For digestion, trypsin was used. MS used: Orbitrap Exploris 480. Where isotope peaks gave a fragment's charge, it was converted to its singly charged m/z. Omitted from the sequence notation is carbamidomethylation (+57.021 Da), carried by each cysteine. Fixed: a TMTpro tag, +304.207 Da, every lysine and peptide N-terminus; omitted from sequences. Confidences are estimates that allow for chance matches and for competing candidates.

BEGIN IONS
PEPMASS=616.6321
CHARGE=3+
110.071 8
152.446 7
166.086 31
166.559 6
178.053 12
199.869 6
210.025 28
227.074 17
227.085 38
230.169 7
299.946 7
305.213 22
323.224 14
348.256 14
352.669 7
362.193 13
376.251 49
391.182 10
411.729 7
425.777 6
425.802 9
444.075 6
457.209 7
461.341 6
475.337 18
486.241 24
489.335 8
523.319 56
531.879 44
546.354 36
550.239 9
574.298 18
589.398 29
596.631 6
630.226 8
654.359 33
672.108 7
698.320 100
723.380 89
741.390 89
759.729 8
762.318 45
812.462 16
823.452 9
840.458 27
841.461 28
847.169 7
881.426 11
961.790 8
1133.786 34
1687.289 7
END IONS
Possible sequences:
1) AFMSVVM[+15.9949]PDNM[+15.9949]NR | 99%
PTMs: oxidation on M7 and oxidation on M11 | Formula: C71[13C]7H127N19[15N]2O24S3 | Bonds covered: 7 of 12
What each peak is: [(305.21, "intact tag"), (348.26, "a1+"), (376.25, "b1+"), (486.24, "y4-CH4SO+"), (523.32, "b2+"), (550.24, "y4+"), (654.36, "b3+"), (698.32, "y6-CH4SO+"), (723.38, "b4-H2O+"), (741.39, "b4+"), (762.32, "y6+"), (812.46, "a5+"), (840.46, "b5+"), (841.46, "b5+ isotope")]